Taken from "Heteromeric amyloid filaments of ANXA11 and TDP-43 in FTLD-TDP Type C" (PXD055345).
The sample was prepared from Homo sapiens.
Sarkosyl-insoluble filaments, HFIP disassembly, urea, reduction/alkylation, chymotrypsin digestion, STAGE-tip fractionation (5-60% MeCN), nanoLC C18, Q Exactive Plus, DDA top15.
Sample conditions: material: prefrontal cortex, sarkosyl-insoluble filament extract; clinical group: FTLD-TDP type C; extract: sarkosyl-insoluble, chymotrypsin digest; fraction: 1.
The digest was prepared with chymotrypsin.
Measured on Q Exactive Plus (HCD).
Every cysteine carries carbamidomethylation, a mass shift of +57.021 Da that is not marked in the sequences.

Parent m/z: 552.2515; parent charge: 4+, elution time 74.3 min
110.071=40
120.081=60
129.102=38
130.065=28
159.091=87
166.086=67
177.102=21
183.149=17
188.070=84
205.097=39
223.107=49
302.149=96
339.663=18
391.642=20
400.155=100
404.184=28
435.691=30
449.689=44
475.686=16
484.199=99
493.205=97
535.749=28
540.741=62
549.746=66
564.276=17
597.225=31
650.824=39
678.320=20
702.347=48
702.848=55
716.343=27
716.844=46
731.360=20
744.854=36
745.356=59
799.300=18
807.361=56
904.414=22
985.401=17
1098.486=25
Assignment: KCEEHDVSLPLSEHNEPW (probable)
Formula: C95H140N26O33S
Error: -1.3 ppm
Bonds covered: 6 of 17
Protein match: Ganglioside-induced differentiation-associated protein 1 (GDAP1, Q8TB36)
Peak labels: 205.097: y1 | 302.149: y2 | 799.300: b6 | 400.155: b6^2+ | 449.689: b7^2+ | 985.401: b8 | 493.205: b8^2+ | 1098.486: b9 | 549.746: b9^2+ | 391.642: b6-NH3^2+ | 484.199: b8-H2O^2+ | 540.741: b9-H2O^2+ | 564.276: internal-PLSEH | 678.320: internal-PLSEHN | 110.071: H immonium | 159.091: W immonium